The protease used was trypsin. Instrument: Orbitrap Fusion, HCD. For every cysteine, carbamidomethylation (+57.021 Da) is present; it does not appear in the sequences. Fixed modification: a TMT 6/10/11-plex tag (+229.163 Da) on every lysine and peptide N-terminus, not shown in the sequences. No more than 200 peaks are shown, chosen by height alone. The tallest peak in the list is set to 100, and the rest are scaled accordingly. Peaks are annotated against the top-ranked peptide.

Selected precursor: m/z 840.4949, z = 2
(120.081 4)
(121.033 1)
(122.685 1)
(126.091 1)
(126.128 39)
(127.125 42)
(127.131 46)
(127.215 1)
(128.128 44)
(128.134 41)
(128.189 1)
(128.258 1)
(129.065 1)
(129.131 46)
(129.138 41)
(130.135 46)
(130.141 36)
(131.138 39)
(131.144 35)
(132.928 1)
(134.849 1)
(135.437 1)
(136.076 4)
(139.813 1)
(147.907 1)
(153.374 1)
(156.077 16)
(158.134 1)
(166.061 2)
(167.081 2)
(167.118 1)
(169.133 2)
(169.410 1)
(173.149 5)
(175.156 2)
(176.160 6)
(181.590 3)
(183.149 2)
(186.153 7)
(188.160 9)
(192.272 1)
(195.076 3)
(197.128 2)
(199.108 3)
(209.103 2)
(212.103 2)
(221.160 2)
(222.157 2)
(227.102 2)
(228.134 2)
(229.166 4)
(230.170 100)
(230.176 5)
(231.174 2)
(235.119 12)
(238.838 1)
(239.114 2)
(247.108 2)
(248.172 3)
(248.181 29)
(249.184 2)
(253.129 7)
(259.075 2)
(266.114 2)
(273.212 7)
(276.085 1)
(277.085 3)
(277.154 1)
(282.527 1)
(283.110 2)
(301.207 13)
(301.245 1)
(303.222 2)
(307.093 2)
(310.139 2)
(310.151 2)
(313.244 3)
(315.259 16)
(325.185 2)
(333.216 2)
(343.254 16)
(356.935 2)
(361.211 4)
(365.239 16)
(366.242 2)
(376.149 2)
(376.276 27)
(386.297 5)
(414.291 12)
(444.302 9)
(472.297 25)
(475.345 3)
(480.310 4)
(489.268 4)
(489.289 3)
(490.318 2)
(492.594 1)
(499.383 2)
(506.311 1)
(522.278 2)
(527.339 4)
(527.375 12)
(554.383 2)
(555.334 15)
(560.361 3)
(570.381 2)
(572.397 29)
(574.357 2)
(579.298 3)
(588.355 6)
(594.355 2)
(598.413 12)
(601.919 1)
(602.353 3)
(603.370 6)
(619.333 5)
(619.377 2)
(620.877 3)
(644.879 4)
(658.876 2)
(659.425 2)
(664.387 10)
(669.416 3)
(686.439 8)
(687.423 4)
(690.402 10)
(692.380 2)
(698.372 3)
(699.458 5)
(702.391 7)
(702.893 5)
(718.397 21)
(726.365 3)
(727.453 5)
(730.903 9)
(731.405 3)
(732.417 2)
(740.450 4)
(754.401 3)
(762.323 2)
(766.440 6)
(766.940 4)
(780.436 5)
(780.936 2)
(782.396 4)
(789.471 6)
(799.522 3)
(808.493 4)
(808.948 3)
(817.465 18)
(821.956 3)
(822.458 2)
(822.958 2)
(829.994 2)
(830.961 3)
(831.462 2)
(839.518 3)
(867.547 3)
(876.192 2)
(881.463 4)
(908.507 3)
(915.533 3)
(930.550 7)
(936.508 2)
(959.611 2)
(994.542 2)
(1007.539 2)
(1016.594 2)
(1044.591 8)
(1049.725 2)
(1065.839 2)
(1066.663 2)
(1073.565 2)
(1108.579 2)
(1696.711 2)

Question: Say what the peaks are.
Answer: 126.128 -> reporter; 127.125 -> reporter; 127.131 -> reporter; 128.128 -> reporter; 128.134 -> reporter; 129.131 -> reporter; 129.138 -> reporter; 130.135 -> reporter; 130.141 -> reporter; 131.138 -> reporter; 131.144 -> reporter; 136.076 -> Y immonium; 230.170 -> tag ion; 231.174 -> tag ion M+1; 315.259 -> a1; 325.185 -> int(LNP); 343.254 -> b1; 376.276 -> y1; 444.302 -> a2; 472.297 -> b2; 475.345 -> y2; 554.383 -> y3-H2O; 555.334 -> b3-CH4SO; 572.397 -> y3; 619.333 -> b3; 669.416 -> y4-NH3; 686.439 -> y4; 718.397 -> b4-CH4SO; 754.401 -> a4; 782.396 -> b4; 799.522 -> y5; 808.493 -> parent-CH4SO²⁺; 817.465 -> b5-CH4SO; 881.463 -> b5; 930.550 -> b6-CH4SO; 994.542 -> b6; 1044.591 -> b7-CH4SO

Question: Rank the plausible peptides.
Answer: LEM(+15.99)YVLNPVK
ID confidence: 99%

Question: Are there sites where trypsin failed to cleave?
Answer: No missed sites.

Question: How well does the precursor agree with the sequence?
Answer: The deviation from the calculated m/z of 840.4940 is +1.1 ppm.